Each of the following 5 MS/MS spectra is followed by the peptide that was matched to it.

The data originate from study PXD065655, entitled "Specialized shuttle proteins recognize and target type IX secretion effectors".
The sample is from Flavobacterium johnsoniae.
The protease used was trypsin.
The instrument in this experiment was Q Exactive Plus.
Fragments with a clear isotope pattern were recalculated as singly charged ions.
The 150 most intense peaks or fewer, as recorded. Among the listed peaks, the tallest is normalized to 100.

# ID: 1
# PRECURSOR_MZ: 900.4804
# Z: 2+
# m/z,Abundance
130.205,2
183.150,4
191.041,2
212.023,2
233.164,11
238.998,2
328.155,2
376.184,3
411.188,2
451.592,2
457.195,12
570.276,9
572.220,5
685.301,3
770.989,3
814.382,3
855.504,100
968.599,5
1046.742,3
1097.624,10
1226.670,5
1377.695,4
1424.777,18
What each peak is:
| m/z | ion |
|---|---|
| 855.504 | y9 |
| 968.599 | y10 |
| 1097.624 | y11 |
| 1226.670 | y12 |
| 1424.777 | y14 |
| 376.184 | b3 |
| 233.164 | a2 |
| 457.195 | int. PTEE |
| 570.276 | int. PTEEI |
Candidate: FLDPTEEIPGLIAAGTR, probability 90%
Molecular formula: C81H130N20O26
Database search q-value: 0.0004
Protein: TonB-linked outer membrane protein, SusC/RagA family (SAMN05444388_102376, A0A1M5J463)

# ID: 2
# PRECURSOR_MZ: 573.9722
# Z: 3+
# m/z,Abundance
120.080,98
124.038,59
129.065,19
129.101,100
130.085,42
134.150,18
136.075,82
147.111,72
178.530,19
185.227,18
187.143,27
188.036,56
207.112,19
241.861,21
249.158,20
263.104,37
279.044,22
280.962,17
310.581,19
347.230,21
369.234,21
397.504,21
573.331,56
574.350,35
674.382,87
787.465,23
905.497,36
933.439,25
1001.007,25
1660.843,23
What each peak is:
| m/z | ion |
|---|---|
| 147.111 | y1 |
| 347.230 | y3 |
| 674.382 | y6 |
| 787.465 | y7 |
| 933.439 | b9 |
| 129.101 | y1-H2O |
| 130.085 | y1-NH3 |
| 120.080 | F immonium |
Candidate: GKGVNESNFLAQQSLK, probability 90%
Molecular formula: C74H122N22O25
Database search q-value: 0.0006
Protein: Thiol-disulfide isomerase or thioredoxin (SAMN05444388_101701, A0A1M5H5D7)

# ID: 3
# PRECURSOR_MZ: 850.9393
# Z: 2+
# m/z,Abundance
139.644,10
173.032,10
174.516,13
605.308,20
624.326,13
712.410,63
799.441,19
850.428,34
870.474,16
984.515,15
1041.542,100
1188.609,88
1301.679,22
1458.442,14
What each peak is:
| m/z | ion |
|---|---|
| 712.410 | y7 |
| 799.441 | y8 |
| 870.474 | y9 |
| 984.515 | y10 |
| 1041.542 | y11 |
| 1188.609 | y12 |
| 1301.679 | y13 |
Candidate: GPSSALFGNASPGGVLNR, probability 90%
Molecular formula: C73H117N23O24
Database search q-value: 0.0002

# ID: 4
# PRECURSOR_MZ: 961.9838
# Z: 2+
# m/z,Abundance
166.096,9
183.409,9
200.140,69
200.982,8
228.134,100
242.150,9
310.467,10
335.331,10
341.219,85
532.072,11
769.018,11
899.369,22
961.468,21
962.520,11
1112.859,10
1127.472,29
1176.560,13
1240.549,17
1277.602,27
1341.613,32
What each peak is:
| m/z | ion |
|---|---|
| 899.369 | y8 |
| 1127.472 | y10 |
| 1240.549 | y11 |
| 1341.613 | y12 |
| 228.134 | b2 |
| 341.219 | b3 |
| 1176.560 | y11-CH4SO |
| 1277.602 | y12-CH4SO |
| 200.140 | a2 |
| 242.150 | int. LQ |
Candidate: NIILQTLDLANDM[Oxidation]M[Oxidation]ASK, probability 90%
Molecular formula: C80H139N21O29S2
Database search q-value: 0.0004
Protein: DUF4836 family protein (Fjoh_0954, A5FLD8)

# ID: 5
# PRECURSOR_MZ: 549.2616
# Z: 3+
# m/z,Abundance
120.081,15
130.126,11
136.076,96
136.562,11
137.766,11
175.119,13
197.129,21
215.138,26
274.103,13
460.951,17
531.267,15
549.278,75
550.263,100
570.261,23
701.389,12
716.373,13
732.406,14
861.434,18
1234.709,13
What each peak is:
| m/z | ion |
|---|---|
| 732.406 | y6 |
| 861.434 | y7 |
| 570.261 | y9++ |
| 215.138 | a2 |
| 136.076 | Y immonium |
Candidate: ELYTDYESDNLRK, probability 90%
Molecular formula: C71H108N18O27
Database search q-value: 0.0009